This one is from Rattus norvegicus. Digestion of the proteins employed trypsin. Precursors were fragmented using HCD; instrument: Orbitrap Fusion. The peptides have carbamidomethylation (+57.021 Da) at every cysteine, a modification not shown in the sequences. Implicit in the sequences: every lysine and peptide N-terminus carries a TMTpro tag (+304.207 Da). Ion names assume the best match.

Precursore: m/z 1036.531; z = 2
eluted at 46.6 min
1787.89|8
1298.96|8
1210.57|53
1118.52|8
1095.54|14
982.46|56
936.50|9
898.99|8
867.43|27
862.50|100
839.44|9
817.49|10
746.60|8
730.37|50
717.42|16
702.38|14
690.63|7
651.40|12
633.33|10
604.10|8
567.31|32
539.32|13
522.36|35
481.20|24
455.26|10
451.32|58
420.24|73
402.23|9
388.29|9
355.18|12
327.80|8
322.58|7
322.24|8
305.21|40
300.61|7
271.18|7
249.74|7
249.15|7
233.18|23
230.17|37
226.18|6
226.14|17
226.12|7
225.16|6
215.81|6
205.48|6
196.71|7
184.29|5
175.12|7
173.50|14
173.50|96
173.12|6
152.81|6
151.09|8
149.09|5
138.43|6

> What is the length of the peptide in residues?
Its length is 12 residues.

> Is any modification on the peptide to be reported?
Negative.

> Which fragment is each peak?
451.32 -> y1, 522.36 -> y2, 651.40 -> y3, 862.50 -> y5, 420.24 -> b1, 567.31 -> b2, 730.37 -> b3, 867.43 -> b4, 982.46 -> b5, 1095.54 -> b6, 1210.57 -> b7, 539.32 -> a2, 702.38 -> a3, 839.44 -> a4, 481.20 -> int. HDLD, 305.21 -> whole tag

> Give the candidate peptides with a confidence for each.
DFYHDLDPNEAK
Reliability: 99%
Other possibilities: none

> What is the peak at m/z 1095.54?
m/z 1095.54, ion b6, the first 6 residues (DFYHDL), charge 1+.

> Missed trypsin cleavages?
No, none.